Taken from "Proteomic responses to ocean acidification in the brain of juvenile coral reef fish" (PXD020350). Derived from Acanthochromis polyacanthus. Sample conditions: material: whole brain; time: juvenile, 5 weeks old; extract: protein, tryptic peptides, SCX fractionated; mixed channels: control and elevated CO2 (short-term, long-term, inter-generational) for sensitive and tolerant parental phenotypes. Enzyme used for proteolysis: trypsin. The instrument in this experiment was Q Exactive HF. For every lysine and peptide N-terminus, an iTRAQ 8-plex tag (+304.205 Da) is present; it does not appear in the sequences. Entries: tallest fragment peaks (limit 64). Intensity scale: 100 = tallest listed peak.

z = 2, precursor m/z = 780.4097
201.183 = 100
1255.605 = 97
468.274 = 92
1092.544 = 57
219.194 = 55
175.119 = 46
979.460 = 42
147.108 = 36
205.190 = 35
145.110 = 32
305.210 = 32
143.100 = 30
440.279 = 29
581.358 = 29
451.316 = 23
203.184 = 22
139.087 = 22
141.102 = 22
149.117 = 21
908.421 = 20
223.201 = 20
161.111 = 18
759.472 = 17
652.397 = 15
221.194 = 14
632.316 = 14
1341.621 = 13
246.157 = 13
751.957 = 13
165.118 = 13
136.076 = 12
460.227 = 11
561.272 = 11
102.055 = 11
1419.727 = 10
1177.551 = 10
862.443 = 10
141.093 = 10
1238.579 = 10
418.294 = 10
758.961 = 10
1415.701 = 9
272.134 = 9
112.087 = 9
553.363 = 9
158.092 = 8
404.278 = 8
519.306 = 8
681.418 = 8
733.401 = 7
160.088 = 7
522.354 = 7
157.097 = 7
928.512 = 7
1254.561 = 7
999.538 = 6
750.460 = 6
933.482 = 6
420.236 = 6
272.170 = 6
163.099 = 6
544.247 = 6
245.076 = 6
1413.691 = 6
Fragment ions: y1 +R (175.119); y4 +GNN (460.227); y5 +T (561.272); y6 +A (632.316); y8 +EF (908.421); y9 +A (979.460); y10 +L (1092.544); b1 +Y (468.274); b2 +L (581.358); b3 +A (652.397); b5 +EF (928.512); b6 +A (999.538); y1-NH3 (158.092); y2-NH3 (272.134); y5-NH3 (544.247); a1 (440.279); a2 (553.363); immonium E (102.055); immonium R-NH3 (112.087); immonium Y (136.076); tag ion (305.210)
Rank 1: YLAEFATGNNR
Assignment confidence: firm, 99%
Not ruled out: none close
Formula: C62[13C]7H106N19[15N]O21; Backbone bonds with an ion: 7 of 10; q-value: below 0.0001; Protein match: 14-3-3 protein epsilon (YWHAE, A0A3Q1F165); Position in protein: 137-147; Order not shown by the fragments: E4-F5, G8-N10